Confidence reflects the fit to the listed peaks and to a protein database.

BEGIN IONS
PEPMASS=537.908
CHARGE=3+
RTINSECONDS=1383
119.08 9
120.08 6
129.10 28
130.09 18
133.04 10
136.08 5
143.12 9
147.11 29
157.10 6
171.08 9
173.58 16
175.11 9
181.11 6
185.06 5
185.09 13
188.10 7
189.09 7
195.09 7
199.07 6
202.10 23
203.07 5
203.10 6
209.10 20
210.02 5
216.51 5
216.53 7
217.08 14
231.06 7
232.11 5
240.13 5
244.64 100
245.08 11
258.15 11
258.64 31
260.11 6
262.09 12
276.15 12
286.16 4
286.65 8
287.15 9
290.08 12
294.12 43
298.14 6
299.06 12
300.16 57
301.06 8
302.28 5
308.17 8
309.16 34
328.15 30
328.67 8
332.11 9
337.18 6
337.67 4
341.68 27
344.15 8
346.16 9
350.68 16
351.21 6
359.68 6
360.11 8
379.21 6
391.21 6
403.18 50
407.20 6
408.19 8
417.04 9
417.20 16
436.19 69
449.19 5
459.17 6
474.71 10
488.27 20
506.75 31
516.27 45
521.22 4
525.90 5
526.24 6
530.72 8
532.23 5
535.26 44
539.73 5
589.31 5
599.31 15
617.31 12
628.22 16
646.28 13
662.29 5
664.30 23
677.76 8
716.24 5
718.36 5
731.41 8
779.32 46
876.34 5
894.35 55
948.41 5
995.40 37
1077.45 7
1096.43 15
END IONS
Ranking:
  HAHGLTTDDEVC[Carbamidomethyl]EK [0.99]
Monoisotopic mass: 1610.6995 Da; Explained intensity: 67%; Bond coverage: 12 of 13; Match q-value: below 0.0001; From protein: Mannitol 1-phosphate dehydrogenase (MPDH1, D7FMJ8); Location: 423-436; Organism: Ectocarpus siliculosus; Neutral mass: 1610.702 Da
Ions assigned:
147.11 → y1
276.15 → y2
436.19 → y3
535.26 → y4
664.30 → y5
779.32 → y6
894.35 → y7
995.40 → y8
209.10 → b2
346.16 → b3
173.58 → b3++
403.18 → b4
202.10 → b4++
516.27 → b5
258.64 → b5++
617.31 → b6
309.16 → b6++
718.36 → b7
359.68 → b7++
948.41 → b9
474.71 → b9++
1077.45 → b10
129.10 → y1-H2O
130.09 → y1-NH3
258.15 → y2-H2O
646.28 → y5-H2O
876.34 → y7-H2O
328.15 → b3-H2O
599.31 → b6-H2O
300.16 → b6-H2O++
350.68 → b7-H2O++
408.19 → b8-H2O++
181.11 → a2
488.27 → a5
532.23 → p-NH3+++
175.11 → internal-TT-CO
185.09 → internal-TT-H2O
189.09 → internal-TD-CO
195.09 → internal-HG
199.07 → internal-TD-H2O
203.07 → internal-DD-CO
203.10 → internal-TT
217.08 → internal-TD
231.06 → internal-DD
232.11 → internal-VC[Carbamidomethyl]-CO
245.08 → internal-DE
260.11 → internal-VC[Carbamidomethyl]
262.09 → internal-C[Carbamidomethyl]E-CO
290.08 → internal-C[Carbamidomethyl]E
308.17 → internal-HGL
332.11 → internal-TDD
344.15 → internal-DEV
360.11 → internal-DDE
379.21 → internal-AHGL
459.17 → internal-DDEV
133.04 → Imm-C(cam)

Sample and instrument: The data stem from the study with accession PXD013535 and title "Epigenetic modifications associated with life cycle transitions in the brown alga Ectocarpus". Biological source: Ectocarpus siliculosus. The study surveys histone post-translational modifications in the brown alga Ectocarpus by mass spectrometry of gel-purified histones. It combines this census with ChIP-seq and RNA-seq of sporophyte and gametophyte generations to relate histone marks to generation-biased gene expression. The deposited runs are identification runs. Experimental condition: strain: Ec32; material: histones from isolated nuclei; extract: acid-extracted histones, SDS-PAGE gel band, protease digest. Enzymatic digestion was performed using trypsin. Measured on Q Exactive HF-X (HCD).